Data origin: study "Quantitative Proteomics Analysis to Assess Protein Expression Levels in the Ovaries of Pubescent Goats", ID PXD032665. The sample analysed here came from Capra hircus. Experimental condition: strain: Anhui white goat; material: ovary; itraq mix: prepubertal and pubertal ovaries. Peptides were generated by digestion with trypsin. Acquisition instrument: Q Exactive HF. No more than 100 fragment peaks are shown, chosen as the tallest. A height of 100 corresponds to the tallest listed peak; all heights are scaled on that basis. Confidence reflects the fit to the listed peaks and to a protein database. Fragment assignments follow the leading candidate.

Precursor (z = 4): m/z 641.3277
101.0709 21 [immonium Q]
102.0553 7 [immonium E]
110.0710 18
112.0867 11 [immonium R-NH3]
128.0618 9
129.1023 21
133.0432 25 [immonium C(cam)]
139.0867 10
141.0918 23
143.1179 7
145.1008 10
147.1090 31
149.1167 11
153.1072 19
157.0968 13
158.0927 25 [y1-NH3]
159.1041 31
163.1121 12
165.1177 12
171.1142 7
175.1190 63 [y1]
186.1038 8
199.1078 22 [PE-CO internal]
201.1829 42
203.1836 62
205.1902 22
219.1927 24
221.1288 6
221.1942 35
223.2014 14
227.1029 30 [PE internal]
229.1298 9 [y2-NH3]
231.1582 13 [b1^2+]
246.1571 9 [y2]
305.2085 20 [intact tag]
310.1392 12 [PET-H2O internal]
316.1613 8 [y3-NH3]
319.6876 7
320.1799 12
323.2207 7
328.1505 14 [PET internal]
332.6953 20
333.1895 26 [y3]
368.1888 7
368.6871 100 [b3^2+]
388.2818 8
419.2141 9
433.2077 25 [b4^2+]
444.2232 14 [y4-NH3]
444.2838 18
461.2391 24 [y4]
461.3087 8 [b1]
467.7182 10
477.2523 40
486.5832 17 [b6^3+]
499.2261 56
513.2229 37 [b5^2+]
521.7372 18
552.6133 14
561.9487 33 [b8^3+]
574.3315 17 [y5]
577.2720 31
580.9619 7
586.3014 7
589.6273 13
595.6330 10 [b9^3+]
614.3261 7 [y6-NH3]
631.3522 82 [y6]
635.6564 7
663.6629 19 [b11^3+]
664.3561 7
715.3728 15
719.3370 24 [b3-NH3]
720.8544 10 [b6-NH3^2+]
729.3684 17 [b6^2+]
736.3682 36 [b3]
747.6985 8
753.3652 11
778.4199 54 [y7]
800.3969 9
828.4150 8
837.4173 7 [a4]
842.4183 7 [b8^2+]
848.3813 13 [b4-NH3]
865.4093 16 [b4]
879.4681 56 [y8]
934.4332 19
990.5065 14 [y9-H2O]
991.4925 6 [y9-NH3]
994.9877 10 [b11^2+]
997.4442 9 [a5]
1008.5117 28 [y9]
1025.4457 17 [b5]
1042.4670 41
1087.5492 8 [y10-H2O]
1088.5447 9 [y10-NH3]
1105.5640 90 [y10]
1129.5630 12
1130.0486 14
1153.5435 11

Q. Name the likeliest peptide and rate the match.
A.
* [iTRAQ8plex]-RC[Carbamidomethyl]DEC[Carbamidomethyl]K[iTRAQ8plex]PETFGLQSAR (almost certain)

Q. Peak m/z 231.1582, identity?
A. The ion b1^2+ accounts for m/z 231.1582: the first residue (R), charge 2+.

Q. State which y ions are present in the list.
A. y1, y2, y3, y4, y5, y6, y7, y8, y9 and y10.